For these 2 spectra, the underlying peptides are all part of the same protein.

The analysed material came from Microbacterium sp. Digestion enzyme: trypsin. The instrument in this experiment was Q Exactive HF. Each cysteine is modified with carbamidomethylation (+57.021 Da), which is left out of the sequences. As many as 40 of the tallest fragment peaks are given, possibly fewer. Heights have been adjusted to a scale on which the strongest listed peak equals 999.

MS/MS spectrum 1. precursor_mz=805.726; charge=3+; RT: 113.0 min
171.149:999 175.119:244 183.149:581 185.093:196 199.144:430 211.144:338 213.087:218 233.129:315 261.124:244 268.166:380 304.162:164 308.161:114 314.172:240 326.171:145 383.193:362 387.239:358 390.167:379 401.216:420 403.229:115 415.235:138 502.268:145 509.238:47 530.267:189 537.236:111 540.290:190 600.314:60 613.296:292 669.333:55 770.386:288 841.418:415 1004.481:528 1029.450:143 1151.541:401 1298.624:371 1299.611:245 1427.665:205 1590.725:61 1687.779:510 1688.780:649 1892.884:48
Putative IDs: {"VVDPLGFPYEFFYATEHVER": 0.99}
Marked peaks:
- y1, 175.119
- y2, 304.162
- y3, 403.229
- y4, 540.290
- y5, 669.333
- y6, 770.386
- y7, 841.418
- y8, 1004.481
- y9, 1151.541
- y10, 1298.624
- y11, 1427.665
- y12, 1590.725
- y13, 1687.779
- b2, 199.144
- b3, 314.172
- a2, 171.149
- internal-PL-CO, 183.149
- internal-DP-CO, 185.093
- internal-PL, 211.144
- internal-DP, 213.087
- internal-PY-CO, 233.129
- internal-PY, 261.124
- internal-PLG, 268.166
- internal-DPL, 326.171
- internal-DPLG, 383.193
- internal-PYE, 390.167
- internal-PLGF, 415.235
- internal-FPYE, 537.236
- y13 13C, 1688.780

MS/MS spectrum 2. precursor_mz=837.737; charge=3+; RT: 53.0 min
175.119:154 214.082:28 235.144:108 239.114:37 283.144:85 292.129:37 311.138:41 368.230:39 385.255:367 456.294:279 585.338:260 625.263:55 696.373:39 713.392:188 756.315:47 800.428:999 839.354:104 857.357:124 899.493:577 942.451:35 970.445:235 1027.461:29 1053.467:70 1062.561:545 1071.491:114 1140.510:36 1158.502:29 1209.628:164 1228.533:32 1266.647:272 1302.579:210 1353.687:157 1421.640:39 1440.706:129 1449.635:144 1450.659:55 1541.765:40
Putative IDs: {"THRDDMTLTSSGFYVSQEAPIR": 0.99}
Marked peaks:
- y1, 175.119
- y3, 385.255
- y4, 456.294
- y5, 585.338
- y6, 713.392
- y7, 800.428
- y8, 899.493
- y9, 1062.561
- y10, 1209.628
- y11, 1266.647
- y12, 1353.687
- y13, 1440.706
- y14, 1541.765
- b2, 239.114
- b5, 625.263
- b6, 756.315
- b7, 857.357
- b8, 970.445
- b9, 1071.491
- b10, 1158.502
- b12, 1302.579
- b13, 1449.635
- y3-NH3, 368.230
- y6-NH3, 696.373
- b7-H2O, 839.354
- b9-H2O, 1053.467
- b10-H2O, 1140.510
- b11-NH3, 1228.533
- a8, 942.451
- a13, 1421.640
- internal-FY-CO, 283.144
- internal-SGF, 292.129
- internal-FY, 311.138

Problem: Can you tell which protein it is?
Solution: 3,4-dihydroxyphenylacetate 2,3-dioxygenase (hpaD, A0ACD4B909, Microbacterium maritypicum).

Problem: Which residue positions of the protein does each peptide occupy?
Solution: THRDDMTLTSSGFYVSQEAPIR (2-23), VVDPLGFPYEFFYATEHVER (141-160).

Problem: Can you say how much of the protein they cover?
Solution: Covered: 42 of 387 residues = 11%.